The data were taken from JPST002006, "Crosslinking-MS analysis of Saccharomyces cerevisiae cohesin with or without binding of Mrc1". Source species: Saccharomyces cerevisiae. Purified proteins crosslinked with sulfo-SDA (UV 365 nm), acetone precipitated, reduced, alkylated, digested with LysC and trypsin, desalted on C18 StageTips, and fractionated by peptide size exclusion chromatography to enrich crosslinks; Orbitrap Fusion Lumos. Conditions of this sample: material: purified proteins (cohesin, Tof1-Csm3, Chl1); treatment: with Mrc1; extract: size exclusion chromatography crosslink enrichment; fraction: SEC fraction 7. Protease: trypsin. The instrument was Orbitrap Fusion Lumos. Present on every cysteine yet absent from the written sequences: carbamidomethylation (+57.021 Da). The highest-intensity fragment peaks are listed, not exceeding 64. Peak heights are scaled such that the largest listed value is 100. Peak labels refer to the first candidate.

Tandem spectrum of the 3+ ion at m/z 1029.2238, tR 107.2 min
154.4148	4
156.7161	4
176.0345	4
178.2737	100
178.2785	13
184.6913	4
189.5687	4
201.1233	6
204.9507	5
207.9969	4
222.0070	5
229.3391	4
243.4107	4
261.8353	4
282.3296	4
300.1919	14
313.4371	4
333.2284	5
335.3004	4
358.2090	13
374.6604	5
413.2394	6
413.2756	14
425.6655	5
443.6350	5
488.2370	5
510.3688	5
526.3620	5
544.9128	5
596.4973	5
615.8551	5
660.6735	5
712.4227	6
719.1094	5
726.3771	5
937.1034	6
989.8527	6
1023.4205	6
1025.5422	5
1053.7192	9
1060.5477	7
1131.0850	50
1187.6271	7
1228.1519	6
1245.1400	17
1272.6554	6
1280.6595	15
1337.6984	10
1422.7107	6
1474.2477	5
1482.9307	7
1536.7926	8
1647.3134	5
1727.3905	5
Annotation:
201.12,b2
300.19,b3
358.21,y3
413.24,int LLAD
413.28,b4
526.36,b5
712.42,b7
1131.09,y19^2
1187.63,y20^2
1245.14,y21^2
1280.66,y22^2
1422.71,y11
Putative peptide: SIVLLADLPSSNNLLIELFHIFYDPNK (0.90)
Precursor mass error: -1.3 ppm; Explained intensity: 33%; Bond coverage: 9 of 26; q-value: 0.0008; From protein: Sister chromatid cohesion protein PDS5 (PDS5, Q04264); Protein positions: 135-161; Organism: Saccharomyces cerevisiae; Order taken from the database: S1-I2, P9-I16, E17-D24, P25-K27